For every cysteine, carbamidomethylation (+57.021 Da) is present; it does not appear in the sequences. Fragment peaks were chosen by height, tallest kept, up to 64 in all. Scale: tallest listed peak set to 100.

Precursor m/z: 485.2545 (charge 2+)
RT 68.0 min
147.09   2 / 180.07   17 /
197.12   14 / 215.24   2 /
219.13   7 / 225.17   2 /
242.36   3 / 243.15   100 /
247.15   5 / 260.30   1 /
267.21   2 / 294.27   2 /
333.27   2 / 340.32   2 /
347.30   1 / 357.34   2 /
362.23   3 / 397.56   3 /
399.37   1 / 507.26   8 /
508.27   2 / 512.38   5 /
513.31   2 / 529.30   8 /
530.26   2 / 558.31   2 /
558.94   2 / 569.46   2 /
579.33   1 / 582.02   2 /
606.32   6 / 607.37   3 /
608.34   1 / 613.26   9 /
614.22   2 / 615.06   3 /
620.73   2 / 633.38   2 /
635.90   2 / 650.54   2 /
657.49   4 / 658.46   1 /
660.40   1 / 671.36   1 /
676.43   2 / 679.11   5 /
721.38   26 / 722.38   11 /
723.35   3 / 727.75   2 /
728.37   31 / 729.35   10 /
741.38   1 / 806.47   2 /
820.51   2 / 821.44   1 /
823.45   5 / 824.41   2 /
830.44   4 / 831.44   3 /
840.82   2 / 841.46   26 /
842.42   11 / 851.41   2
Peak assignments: 147.09 (y1) | 294.27 (y2) | 613.26 (y5) | 728.37 (y6) | 841.46 (y7) | 242.36 (b2) | 357.34 (b3) | 529.30 (b5) | 676.43 (b6) | 225.17 (b2-17) | 512.38 (b5-17) | 513.31 (b5-17 13C) | 530.26 (b5 13C) | 614.22 (y5 13C) | 729.35 (y6 13C) | 842.42 (y7 13C)
Proposed peptides:
* KIDGDFFK 0.99
Modifications: none | Elemental formula: C46H68N10O13 | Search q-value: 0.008 | Source protein: Malonyl CoA-acyl carrier protein transacylase (B9G79_09040, A0A1Z3N8D4) | Protein positions: 295-302 | Organism: Bdellovibrio bacteriovorus | Observed mass: 968.494 Da | Order not fixed by the main ion series: G4-D5

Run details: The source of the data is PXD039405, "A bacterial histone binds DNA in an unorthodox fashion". Conditions of this sample: organism: Bdellovibrio bacteriovorus; material: cells; extract: sucrose gradient top fraction (soluble cytosolic proteins); method: LTQ Orbitrap Velos, CID, 120 min stepped gradient. Protease: trypsin. Dissociation method: CID. Expect fragment mass errors of up to 0.5 m/z.